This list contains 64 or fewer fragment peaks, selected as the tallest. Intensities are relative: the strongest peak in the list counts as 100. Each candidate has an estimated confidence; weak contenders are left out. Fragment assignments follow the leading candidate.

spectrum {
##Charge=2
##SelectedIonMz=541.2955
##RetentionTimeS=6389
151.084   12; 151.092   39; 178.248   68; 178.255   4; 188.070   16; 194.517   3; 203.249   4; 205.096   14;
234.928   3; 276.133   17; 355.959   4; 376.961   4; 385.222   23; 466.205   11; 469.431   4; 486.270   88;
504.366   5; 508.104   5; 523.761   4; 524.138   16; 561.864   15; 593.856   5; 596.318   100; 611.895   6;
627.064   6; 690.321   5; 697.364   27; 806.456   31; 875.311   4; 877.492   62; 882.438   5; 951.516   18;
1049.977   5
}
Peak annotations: {"y1": 205.096, "y2": 276.133, "y4": 486.270, "y6": 697.364, "b3": 385.222, "b5": 596.318, "b7": 806.456, "b8": 877.492}
What it could be:
1. VVWPNPLAW (confidence 0.99)
Modified residues: none | Chemical formula: C55H76N12O11 | Monoisotopic mass: 1080.5757 Da | Precursor mass error: +0.7 ppm | Matched intensity: 57% | From protein: Melanoma-associated antigen D1 (MAGED1, Q9Y5V3) | Protein positions: 366-374 | Taxon: Homo sapiens | Neutral mass: 1080.576 Da | Order taken from the database: V1-W3, P4-N5, P6-L7

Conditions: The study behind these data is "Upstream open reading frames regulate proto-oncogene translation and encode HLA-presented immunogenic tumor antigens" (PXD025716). This sample is of Homo sapiens origin. The sample: material: CD34-enriched hematopoietic progenitor cells from mobilized blood; clinical group: benign (no hematological malignancy); extract: HLA class I peptides (W6/32 immunoaffinity); method: nano-LC-MS/MS, Orbitrap Fusion Lumos, CID, positive. Digestion protocol: none (no protease). Fragmentation mode: CID.